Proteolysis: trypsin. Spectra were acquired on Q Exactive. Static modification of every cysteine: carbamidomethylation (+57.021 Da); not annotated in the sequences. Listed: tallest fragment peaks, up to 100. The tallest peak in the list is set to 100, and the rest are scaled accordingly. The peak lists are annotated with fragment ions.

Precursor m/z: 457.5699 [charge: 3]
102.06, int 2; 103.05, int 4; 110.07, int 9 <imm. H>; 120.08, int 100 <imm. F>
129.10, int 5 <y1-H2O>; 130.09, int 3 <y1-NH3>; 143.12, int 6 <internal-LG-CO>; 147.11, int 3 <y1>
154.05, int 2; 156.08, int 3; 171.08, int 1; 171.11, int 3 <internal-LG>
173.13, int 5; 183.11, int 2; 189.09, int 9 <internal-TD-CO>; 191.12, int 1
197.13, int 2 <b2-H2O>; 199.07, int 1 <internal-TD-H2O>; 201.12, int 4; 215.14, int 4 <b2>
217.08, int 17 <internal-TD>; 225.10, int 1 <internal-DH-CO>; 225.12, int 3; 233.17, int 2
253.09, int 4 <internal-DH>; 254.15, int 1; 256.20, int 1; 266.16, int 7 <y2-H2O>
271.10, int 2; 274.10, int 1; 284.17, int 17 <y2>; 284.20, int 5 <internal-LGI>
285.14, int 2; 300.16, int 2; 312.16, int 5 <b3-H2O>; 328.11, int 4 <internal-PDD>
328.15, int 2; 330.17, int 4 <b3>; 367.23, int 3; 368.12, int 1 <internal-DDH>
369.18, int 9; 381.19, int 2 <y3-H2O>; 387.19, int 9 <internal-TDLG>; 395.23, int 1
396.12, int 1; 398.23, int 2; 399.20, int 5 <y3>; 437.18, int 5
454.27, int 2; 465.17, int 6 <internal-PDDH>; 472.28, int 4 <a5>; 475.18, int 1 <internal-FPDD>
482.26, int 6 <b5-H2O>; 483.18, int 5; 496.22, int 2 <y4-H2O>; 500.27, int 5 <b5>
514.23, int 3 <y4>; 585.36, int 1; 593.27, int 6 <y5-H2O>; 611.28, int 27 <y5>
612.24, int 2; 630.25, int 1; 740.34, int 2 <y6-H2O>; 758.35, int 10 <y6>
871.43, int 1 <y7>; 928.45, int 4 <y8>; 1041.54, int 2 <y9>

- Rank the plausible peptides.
  ITDLGIFPDDHK (prob. 99%)